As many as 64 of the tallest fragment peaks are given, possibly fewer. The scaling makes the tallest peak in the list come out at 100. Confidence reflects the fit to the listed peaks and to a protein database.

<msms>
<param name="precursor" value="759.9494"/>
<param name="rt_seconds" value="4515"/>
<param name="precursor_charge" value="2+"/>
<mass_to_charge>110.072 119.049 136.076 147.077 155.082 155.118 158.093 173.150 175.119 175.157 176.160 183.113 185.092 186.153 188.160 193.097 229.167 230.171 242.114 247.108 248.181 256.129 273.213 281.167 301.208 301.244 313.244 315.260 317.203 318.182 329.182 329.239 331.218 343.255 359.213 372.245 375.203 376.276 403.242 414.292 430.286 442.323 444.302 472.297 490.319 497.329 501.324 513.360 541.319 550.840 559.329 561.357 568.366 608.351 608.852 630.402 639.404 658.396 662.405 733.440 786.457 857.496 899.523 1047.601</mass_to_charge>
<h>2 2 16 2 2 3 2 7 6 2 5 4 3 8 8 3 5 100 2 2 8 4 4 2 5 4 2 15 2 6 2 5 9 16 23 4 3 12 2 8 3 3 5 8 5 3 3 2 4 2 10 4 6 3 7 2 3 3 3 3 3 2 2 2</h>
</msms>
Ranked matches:
1. [+229.1629]-EISVQATANK[+229.1629] - 0.99
PTMs: a TMT 6/10/11-plex tag on the N-terminus and a TMT 6/10/11-plex tag on K10
Elemental formula: C60[13C]8H117N15[15N]2O21
Theoretical neutral mass: 1517.8819 Da
Bonds covered: 9 of 9
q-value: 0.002
Protein match: Uncharacterized protein (EHUX00137_LOCUS36643, A0A7S3WVM5)
Neutral mass: 1517.884 Da
Cleavage: one end was not made by the enzyme
Peak annotations: 230.171 [whole tag]; 331.218 [a1]; 359.213 [b1]; 376.276 [y1]; 444.302 [a2]; 472.297 [b2]; 490.319 [y2]; 541.319 [b3-H2O]; 559.329 [b3]; 561.357 [y3]; 630.402 [a4]; 658.396 [b4]; 662.405 [y4]; 733.440 [y5]; 786.457 [b5]; 857.496 [b6]; 1047.601 [y8]

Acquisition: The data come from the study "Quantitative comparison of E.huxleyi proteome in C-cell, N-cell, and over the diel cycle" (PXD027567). Taxonomy: Emiliania huxleyi. The digestion used trypsin. The mass spectrometer used was Q Exactive HF, with HCD as the fragmentation method.